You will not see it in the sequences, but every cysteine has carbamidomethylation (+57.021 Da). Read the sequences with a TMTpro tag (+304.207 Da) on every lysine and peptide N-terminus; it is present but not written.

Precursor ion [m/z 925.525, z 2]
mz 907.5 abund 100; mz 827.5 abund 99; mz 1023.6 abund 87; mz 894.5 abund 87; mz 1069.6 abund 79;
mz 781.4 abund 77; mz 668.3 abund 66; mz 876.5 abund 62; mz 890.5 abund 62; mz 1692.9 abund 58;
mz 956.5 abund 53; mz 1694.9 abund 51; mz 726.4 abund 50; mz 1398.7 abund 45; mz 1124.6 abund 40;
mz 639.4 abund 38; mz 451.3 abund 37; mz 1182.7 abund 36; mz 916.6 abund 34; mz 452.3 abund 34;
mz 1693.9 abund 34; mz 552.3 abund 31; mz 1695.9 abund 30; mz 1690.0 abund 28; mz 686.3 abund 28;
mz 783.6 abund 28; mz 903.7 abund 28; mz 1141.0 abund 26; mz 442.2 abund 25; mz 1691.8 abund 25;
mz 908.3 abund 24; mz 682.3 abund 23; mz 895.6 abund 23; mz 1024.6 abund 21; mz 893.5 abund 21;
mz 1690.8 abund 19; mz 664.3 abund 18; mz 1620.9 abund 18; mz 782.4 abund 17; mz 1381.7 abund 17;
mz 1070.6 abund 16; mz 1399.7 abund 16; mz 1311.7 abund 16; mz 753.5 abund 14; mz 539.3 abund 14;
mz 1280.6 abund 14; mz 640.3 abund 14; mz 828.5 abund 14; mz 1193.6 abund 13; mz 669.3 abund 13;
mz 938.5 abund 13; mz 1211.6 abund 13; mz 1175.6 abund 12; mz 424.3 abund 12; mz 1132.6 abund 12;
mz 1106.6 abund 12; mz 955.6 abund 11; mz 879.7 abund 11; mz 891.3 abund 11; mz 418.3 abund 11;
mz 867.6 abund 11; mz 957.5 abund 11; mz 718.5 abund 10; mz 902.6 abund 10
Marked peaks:
a1	424.3
y1	451.3
b2	539.3
y2	552.3
y3	639.4
b3	668.3
b3 isotope	669.3
y4	726.4
a4	753.5
b4	781.4
b4 isotope	782.4
y5	827.5
y5 isotope	828.5
b5-18	876.5
b5	894.5
b5 isotope	895.6
prec-18^2+	916.6
y6-18	938.5
y6	956.5
y6 isotope	957.5
b6	1023.6
b6 isotope	1024.6
y7	1069.6
y7 isotope	1070.6
b7-18	1106.6
b7	1124.6
y8	1182.7
b8-18	1193.6
b8	1211.6
b9-18	1280.6
y9	1311.7
b10-18 or y10-17	1381.7
y10	1398.7
b10	1399.7
Plausible peptides: {"FSEILETSSTK": 0.99}
Modified residues: only the fixed ones | Formula: C70[13C]14H138N14[15N]4O27 | Monoisotopic mass: 1849.0330 Da | Explained intensity: 60% | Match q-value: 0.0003 | Precursor neutral mass: 1849.035 Da | Order not shown by the fragments: none

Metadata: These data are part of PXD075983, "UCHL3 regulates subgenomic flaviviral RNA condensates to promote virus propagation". Material from Homo sapiens was analysed. Conditions of this sample: strain: HEK293; material: streptavidin pulldown of cell lysate; extract: biotinylated proteins (BASU proximity labelling, streptavidin enrichment); mixed conditions: ZIKV sfRNA-BoxB or control RNA motif, Zika virus or mock infection. Proteolysis: trypsin. The peptide ions were fragmented by CID; the mass spectrometer was Q Exactive HF. Low-resolution MS/MS; allow 0.5 m/z on fragment masses.